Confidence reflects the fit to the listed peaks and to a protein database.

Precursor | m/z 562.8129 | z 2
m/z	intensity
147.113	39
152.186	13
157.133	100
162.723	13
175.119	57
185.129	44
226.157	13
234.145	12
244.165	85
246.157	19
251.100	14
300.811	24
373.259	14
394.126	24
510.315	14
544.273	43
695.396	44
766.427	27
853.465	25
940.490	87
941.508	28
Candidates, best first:
1. ALSSAGQHVVR [firm]
Chemical formula: C47H81N17O15
Monoisotopic mass: 1123.6098 Da
Precursor error: +1.3 ppm
Matched intensity: 67%
Backbone bonds with an ion: 7 of 10
Source protein: Heparan sulfate proteoglycan 2 (Hspg2, F1LTJ5)
Protein positions: 1950-1960
Protein's organism: Rattus norvegicus
Observed mass: 1123.611 Da
Ions assigned: y1 175.119; y3 373.259; y4 510.315; y6 695.396; y7 766.427; y8 853.465; y9 940.490; b2 185.129; a2 157.133; a3 244.165

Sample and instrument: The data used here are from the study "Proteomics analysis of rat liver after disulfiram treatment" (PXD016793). The origin of the sample is Rattus norvegicus. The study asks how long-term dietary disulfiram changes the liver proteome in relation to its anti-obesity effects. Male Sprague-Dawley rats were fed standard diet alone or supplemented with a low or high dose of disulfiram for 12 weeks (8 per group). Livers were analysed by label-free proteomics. Recorded for this sample: strain: Sprague-Dawley; material: liver; treatment: none (standard diet alone); dose: 0 mg/kg body weight; medium: standard diet; time: 12 weeks. Proteolytic enzyme: trypsin. Precursors were fragmented using HCD; instrument: Q Exactive.